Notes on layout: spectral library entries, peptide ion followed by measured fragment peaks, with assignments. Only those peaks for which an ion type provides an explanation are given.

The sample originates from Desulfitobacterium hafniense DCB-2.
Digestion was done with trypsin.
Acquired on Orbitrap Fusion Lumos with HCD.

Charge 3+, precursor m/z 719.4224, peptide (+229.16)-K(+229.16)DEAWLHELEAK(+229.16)
    peak 110.0722 20 imm H
    peak 230.1720 51 intact tag
    peak 351.7373 7 b2++
    peak 376.2798 17 y1+
    peak 416.2564 14 b3++
    peak 429.3066 100 y2-H2O+
    peak 447.3168 20 y2+
    peak 451.7750 19 b4++
    peak 478.2776 9 y6++
    peak 478.7804 11 y6++ isotope
    peak 544.8168 27 b5++
    peak 576.3612 18 y3+
    peak 601.3593 9 b6++
    peak 689.4456 27 y4+
    peak 702.4614 8 b2+
    peak 734.4117 9 b8++
    peak 790.9590 7 b9++
    peak 800.4783 8 y5-H2O+
    peak 818.4905 25 y5+
    peak 831.5002 11 b3+
    peak 902.5405 14 b4+
    peak 955.5494 18 y6+
    peak 1088.6248 13 b5+
    peak 1201.7053 12 b6+
    peak 1202.7115 14 b6+ isotope
Match confidence: 0.99